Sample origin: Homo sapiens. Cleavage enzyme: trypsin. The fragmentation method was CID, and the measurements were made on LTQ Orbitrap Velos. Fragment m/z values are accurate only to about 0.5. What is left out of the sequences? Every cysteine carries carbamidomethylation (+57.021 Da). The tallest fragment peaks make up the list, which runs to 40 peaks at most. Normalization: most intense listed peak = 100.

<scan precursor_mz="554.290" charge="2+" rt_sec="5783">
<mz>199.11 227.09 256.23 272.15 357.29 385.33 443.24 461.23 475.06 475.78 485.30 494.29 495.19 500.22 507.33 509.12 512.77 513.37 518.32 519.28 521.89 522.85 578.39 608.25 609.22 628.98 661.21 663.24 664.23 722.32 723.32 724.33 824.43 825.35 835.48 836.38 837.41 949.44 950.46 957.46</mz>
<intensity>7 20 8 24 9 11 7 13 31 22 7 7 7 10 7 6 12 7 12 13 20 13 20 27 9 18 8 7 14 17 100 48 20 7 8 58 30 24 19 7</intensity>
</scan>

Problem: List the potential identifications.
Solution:
1) SALLDFYM(ox)K(+4) - 0.99

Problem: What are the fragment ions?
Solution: 723.32 -> y5, 836.38 -> y6, 724.33 -> y5 13C, 475.06 -> y7^2+, 837.41 -> y6 13C, 608.25 -> y4, 272.15 -> b3, 949.44 -> y7, 461.23 -> y3, 385.33 -> b4, 500.22 -> b5, 609.22 -> y4 13C, 443.24 -> y3-H2O, 957.46 -> b8

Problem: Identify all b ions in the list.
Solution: b3, b4, b5 and b8.

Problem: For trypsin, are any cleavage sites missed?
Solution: Zero.

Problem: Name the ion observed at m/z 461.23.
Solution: The peak at m/z 461.23 belongs to y3, i.e. the last 3 residues (YMK), charge 1+.